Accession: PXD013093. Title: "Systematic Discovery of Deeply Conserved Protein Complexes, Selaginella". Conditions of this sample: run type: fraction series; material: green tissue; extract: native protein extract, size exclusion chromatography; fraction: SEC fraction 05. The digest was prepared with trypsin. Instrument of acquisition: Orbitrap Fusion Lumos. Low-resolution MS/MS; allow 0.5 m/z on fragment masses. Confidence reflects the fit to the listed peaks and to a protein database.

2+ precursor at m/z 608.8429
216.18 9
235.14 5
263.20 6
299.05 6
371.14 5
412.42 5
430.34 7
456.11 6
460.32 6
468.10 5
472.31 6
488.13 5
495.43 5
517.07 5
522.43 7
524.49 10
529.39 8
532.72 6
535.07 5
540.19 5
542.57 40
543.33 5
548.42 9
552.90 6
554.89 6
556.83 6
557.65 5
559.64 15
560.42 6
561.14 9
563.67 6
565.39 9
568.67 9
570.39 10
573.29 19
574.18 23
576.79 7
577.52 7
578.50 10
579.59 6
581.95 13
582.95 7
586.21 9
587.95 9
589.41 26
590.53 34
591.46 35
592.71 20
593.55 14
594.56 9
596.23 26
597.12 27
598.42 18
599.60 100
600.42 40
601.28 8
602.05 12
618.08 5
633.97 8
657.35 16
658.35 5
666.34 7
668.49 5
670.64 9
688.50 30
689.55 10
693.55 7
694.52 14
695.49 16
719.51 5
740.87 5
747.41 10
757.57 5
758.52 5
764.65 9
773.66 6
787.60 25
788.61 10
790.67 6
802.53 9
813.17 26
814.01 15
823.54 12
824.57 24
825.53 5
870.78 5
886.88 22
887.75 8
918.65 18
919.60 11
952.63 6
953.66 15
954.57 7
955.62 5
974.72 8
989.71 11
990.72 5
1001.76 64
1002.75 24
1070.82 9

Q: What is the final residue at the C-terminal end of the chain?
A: Lysine, i.e. K.

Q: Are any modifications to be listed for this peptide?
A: No, nothing to report.

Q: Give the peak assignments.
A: 216.18 is b2, 412.42 is b4-H2O, 430.34 is b4, 460.32 is y4, 529.39 is b5, 589.41 is y5, 599.60 is prec-H2O 2+, 688.50 is y6, 689.55 is y6 isotope, 757.57 is b7, 787.60 is y7, 788.61 is y7 isotope, 1001.76 is y9, 1002.75 is y9 isotope, 1070.82 is b10

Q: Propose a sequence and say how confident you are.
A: SKDVVVELAEK
Certainty: 99%
Alternative assignments: none

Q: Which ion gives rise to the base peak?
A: The annotation at m/z 599.60 is prec-H2O 2+, which stands for the whole peptide after loss of water.